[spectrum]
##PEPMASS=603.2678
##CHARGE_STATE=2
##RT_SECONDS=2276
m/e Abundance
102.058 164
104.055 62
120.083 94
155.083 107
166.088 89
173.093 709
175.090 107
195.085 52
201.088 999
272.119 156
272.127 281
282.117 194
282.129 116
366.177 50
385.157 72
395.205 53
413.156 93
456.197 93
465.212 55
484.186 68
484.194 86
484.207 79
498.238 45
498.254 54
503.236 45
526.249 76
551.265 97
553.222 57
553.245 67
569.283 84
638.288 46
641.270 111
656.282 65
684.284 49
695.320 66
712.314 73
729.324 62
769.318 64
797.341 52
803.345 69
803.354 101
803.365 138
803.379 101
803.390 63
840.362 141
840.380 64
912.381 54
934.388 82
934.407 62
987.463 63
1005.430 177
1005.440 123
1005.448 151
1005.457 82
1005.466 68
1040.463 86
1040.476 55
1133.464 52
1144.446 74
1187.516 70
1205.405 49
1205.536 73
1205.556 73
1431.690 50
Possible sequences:
1. AEAMSGHIDQF (99%)
Theoretical neutral mass: 1204.5183 Da | Error: +2.3 ppm | Share of listed intensity explained: 44% | Bonds covered: 6 of 10 | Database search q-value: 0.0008
Ion assignments:
* 166.088 = y1
* 803.365 = y7
* 934.407 = y8
* 1005.448 = y9
* 503.236 = y9^2+
* 201.088 = b2
* 272.127 = b3
* 684.284 = b7
* 912.381 = b9
* 1040.463 = b10
* 385.157 = b4-18
* 173.093 = a2
* 1205.536 = precursor
* 366.177 = internal HID
* 395.205 = internal SGHI
* 104.055 = immonium M
* 120.083 = immonium F

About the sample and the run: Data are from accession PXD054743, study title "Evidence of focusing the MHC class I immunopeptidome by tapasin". The analysed material came from Homo sapiens. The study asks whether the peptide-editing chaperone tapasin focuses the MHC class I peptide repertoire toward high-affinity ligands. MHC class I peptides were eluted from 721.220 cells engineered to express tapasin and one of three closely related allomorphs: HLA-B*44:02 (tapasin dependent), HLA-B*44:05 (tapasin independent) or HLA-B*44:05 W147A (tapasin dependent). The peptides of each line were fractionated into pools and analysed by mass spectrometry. Experimental condition: strain: LCL 721.220; material: B-lymphoblast cell line; genotype: HLA-B*44:05 with tapasin; extract: MHC class I immunoaffinity purified peptides, acid eluted; fraction: 4. The spectra come from peptides that were not subjected to protease digestion. Instrument = TripleTOF 5600.